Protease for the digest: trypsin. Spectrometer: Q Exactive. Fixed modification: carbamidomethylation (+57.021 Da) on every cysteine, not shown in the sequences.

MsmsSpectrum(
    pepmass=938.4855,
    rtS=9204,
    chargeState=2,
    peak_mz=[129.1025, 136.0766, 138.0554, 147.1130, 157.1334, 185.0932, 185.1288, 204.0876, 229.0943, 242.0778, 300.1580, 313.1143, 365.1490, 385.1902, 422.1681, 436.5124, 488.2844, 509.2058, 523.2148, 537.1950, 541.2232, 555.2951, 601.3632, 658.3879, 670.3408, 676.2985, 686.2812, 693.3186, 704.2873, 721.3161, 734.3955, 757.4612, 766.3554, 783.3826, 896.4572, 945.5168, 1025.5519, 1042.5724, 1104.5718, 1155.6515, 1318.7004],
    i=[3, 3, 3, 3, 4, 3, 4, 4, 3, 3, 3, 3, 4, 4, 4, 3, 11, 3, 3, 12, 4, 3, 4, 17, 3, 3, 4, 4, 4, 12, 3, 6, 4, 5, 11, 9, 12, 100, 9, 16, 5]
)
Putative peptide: ALDGSNYLPGMVGLNNIK
Match confidence: 0.99
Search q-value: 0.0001; Measured neutral mass: 1874.956 Da; Stretches of unproven order: A1-L2, G4-N6, G10-M11, N15-I17
Annotation: 129.1025 -> y1-H2O; 136.0766 -> imm. Y; 147.1130 -> y1; 157.1334 -> a2; 185.1288 -> b2; 229.0943 -> int(NN); 300.1580 -> b3; 365.1490 -> int(SNY); 385.1902 -> int(PGMV); 422.1681 -> int(GSNY); 488.2844 -> y4; 541.2232 -> b6-NH3; 555.2951 -> int(PGMVGL); 601.3632 -> y5; 658.3879 -> y6; 693.3186 -> a7; 704.2873 -> b7-NH3; 721.3161 -> b7; 757.4612 -> y7; 945.5168 -> y9; 1025.5519 -> y10-NH3; 1042.5724 -> y10; 1155.6515 -> y11; 1318.7004 -> y12